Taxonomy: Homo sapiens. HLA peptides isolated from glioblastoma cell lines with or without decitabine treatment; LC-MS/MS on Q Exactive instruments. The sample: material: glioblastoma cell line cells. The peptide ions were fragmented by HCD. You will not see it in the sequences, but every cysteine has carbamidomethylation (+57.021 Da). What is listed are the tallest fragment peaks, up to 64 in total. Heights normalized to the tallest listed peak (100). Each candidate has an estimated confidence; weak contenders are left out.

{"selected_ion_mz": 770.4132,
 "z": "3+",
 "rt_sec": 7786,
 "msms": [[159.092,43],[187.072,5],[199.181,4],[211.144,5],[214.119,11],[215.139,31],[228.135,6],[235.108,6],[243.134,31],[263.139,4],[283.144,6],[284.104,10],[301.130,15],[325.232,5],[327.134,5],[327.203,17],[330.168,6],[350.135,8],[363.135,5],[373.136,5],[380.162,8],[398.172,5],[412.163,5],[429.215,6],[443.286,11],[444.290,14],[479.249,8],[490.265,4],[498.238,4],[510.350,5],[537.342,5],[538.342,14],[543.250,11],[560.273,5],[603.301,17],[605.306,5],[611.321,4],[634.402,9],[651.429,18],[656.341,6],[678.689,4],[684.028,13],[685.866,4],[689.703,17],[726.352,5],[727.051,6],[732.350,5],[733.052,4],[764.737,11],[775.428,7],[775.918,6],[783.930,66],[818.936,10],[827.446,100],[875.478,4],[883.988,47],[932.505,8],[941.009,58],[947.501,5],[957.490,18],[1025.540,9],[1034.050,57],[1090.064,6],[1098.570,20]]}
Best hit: IEWNLSPVGRVTPKEWRNQ - 99%
PTMs: none
Theoretical neutral mass: 2308.2076 Da
Explained intensity: 71%
Bonds covered: 10 of 18
Source protein: Cytochrome c oxidase subunit 7B, mitochondrial (COX7B, P24311)
Protein positions: 62-80
Precursor neutral mass: 2308.218 Da
Peak annotations: 827.45 y14²⁺; 783.93 y13²⁺; 941.01 y16²⁺; 1034.05 y17²⁺; 883.99 y15²⁺; 159.09 immonium W; 215.14 a2; 243.13 b2; 1098.57 y18²⁺; 957.49 y7; 603.30 y4; 327.20 int. TPK; 689.70 y17³⁺; 301.13 int. WN; 764.74 precursor-NH3³⁺; 818.94 y14-NH3²⁺; 1025.54 y17-NH3²⁺; 479.25 y7²⁺; 932.51 y16-NH3²⁺; 1090.06 y18-NH3²⁺; 429.22 b3; 656.34 b5; 228.14 int. NL; 732.35 y5; 726.35 b6-NH3; 875.48 y15-NH3²⁺; 685.87 y11²⁺